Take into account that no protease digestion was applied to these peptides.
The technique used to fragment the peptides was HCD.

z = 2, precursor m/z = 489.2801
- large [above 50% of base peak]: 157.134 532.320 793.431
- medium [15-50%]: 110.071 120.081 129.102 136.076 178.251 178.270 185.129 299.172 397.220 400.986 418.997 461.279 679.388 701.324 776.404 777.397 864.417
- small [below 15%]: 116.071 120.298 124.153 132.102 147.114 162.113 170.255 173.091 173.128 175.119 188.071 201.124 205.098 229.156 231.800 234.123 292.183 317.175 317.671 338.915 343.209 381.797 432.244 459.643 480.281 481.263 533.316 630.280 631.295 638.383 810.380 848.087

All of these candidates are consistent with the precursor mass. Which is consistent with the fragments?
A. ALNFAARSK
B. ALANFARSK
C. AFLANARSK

Option A.

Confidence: very high, 99%
Ion assignments:
ion	m/z
Imm-F	120.081
y1-H2O	129.102
y1	147.114
a2	157.134
b2	185.129
b3	299.172
y7²⁺	397.220
y4	461.279
y5	532.320
y6	679.388
y7-NH3	776.404
y7	793.431